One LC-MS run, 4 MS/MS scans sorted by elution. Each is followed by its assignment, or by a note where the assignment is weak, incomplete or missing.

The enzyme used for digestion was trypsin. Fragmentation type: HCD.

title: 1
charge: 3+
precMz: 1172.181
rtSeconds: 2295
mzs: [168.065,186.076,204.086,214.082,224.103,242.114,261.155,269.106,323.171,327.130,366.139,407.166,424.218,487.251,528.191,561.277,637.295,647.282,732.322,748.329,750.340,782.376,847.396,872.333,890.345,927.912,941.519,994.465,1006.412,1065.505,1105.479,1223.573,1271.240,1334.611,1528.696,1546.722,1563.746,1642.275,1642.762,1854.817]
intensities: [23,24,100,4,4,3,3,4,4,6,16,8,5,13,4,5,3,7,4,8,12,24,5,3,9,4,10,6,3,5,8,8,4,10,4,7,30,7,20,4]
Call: no reliable match

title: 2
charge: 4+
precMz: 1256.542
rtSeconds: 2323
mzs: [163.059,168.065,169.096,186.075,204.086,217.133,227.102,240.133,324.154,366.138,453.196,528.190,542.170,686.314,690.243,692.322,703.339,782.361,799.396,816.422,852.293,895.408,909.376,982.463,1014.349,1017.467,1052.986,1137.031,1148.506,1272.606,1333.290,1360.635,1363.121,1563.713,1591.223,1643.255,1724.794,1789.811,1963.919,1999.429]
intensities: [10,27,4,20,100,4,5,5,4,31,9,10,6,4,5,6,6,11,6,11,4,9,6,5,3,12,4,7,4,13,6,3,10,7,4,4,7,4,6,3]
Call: no peptide assigned

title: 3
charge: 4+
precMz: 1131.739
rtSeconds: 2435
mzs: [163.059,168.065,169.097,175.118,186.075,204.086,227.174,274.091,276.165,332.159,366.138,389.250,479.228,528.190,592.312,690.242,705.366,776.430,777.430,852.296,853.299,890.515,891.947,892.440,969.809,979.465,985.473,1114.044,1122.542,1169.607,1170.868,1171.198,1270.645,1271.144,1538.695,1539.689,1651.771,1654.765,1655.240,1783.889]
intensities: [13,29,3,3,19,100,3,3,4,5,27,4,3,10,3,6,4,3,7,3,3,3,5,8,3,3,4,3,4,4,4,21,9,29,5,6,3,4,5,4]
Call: unassigned

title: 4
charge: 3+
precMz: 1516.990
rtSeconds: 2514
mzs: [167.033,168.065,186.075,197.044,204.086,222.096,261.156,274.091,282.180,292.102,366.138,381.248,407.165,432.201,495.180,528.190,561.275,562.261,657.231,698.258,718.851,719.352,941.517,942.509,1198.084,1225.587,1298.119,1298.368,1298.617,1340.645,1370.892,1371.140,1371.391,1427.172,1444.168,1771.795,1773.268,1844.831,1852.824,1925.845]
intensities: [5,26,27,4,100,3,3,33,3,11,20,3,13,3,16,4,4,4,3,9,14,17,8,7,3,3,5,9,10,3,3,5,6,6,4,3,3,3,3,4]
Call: no peptide assigned